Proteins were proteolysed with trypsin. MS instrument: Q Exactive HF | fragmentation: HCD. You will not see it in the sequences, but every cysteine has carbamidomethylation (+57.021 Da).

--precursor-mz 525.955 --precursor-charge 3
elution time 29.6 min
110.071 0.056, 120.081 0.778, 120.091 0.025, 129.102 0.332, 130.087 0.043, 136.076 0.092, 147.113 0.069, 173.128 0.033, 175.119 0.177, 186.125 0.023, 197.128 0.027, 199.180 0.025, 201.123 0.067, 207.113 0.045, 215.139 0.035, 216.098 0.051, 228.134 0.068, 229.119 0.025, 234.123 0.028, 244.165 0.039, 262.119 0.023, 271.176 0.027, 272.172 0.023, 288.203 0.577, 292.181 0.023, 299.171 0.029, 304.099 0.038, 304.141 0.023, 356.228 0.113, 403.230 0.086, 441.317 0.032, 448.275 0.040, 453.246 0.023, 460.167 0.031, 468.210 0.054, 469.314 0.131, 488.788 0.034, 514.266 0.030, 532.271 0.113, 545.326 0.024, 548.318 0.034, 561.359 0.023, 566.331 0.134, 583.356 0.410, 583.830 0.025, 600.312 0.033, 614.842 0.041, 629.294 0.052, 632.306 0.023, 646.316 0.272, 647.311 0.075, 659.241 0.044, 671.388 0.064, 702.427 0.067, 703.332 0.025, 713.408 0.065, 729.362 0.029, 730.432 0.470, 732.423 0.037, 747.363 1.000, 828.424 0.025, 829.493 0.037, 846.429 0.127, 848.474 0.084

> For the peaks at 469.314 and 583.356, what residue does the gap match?
The spacing comes out at 114.042. That corresponds to asparagine (N), residue mass 114.043.

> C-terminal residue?
That is arginine (R).

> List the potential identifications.
1. KGVAINFVTNEDIR, confident

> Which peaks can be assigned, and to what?
747.36 -> y6 | 120.08 -> imm(F) | 288.20 -> y2 | 730.43 -> b7 | 583.36 -> b6 | 646.32 -> y5 | 175.12 -> y1 | 566.33 -> b6-NH3 | 469.31 -> b5 | 846.43 -> y7 | 532.27 -> y4 | 356.23 -> b4 | 403.23 -> y3 | 228.13 -> internal IN | 702.43 -> a7 | 201.12 -> internal VT | 629.29 -> y5-NH3 | 216.10 -> internal TN | 829.49 -> b8 | 173.13 -> internal VT-CO | 441.32 -> a5 | 460.17 -> internal TNED | 514.27 -> y4-H2O | 299.17 -> internal AIN | 234.12 -> internal NF-CO | 271.18 -> y2-NH3 | 229.12 -> internal DI | 828.42 -> y7-H2O | 262.12 -> internal NF | 292.18 -> b6++ | 186.13 -> b2

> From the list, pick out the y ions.
y1, y2, y3, y4, y5, y6 and y7.

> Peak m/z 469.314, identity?
That's b5 at m/z 469.314, in other words the first 5 residues (KGVAI), charge 1+.